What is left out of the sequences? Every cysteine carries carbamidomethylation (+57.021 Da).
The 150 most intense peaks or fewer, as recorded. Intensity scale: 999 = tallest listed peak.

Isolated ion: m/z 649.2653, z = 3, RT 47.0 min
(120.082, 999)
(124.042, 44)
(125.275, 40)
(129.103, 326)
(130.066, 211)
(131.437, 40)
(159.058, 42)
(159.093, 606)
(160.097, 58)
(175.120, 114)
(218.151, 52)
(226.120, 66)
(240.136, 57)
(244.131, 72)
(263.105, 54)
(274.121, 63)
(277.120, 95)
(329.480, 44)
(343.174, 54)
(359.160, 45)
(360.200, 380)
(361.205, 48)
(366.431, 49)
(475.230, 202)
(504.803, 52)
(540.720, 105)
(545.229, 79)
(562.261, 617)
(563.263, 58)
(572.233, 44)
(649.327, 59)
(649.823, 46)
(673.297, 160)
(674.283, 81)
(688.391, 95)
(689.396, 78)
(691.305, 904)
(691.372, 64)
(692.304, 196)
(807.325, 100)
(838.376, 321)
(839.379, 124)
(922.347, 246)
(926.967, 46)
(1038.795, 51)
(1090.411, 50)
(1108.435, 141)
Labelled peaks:
imm(F) 120.082
y6 691.305
y5 562.261
imm(W) 159.093
y3 360.200
y7 838.376
b8 922.347
y4 475.230
y6 isotope 692.304
y6-H2O 673.297
b9 1108.435
y7 isotope 839.379
y1 175.120
b7 807.325
internal EF 277.120
b6-H2O 674.283
b5 545.229
b2 244.131
b2-H2O 226.120
imm(W) isotope 160.097
y5 isotope 563.263
y3-NH3 343.174
internal FD 263.105
b9-H2O 1090.411
y3 isotope 361.205
b3 359.160
Best hit: DKDGEFDDWFESDGQR
P(correct): 99%
Alternative assignments: -
Modified residues: none
Chemical formula: C83H112N22O33
Theoretical neutral mass: 1944.7762 Da
Bonds covered: 11 of 15
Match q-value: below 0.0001
Protein's organism: Trichoplusia ni
Neutral mass: 1944.774 Da

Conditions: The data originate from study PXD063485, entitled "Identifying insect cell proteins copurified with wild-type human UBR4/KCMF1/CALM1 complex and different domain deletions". The material is from Trichoplusia ni. Sample conditions: strain: High Five cells; material: purified recombinant human UBR4/KCMF1/CALM1 complex with copurified insect proteins; extract: HisTrap affinity and size-exclusion purification. The enzyme used for digestion was trypsin. Instrument = Orbitrap Exploris 480; fragmentation = HCD.